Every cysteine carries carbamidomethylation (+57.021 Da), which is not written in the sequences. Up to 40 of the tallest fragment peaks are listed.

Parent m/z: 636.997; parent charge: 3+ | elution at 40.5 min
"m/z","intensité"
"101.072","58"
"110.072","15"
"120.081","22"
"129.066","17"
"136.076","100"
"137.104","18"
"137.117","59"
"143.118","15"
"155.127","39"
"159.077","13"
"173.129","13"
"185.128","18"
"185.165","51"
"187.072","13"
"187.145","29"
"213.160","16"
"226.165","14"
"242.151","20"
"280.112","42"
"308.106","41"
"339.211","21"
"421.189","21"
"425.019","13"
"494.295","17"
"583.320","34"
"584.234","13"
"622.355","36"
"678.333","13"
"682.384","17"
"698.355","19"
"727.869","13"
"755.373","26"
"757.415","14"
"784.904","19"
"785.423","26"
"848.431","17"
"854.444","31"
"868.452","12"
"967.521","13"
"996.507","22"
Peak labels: 155.127 is y1; 583.320 is y5; 682.384 is y6; 868.452 is y8; 996.507 is y10; 494.295 is b4; 622.355 is b5; 785.423 is b6; 137.117 is y1-H2O; 101.072 is imm(Q); 136.076 is imm(Y)
Assignment: VR[Label:13C(6)15N(4)]IDQYQGADAVGLEEK[Label:13C(6)15N(2)]
Match confidence: firm
Not ruled out: none found
Bond coverage: 8 of 16 | Source protein: Thioredoxin-like protein 1 (TXNL1, O43396) | Protein positions: 86-102 | Residues the ladder does not order: V1-D4, G8-A9, D10-A11, G13-E16

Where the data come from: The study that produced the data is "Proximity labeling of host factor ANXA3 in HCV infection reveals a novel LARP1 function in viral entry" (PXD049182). Conditions of this sample: organism: Homo sapiens; hepatitis C virus; strain: Huh7.5; material: cell lysate streptavidin pull-down; extract: biotinylated proteins, streptavidin enrichment, in-gel trypsin digest. The proteins underwent trypsin digestion. Instrument: Q Exactive, HCD.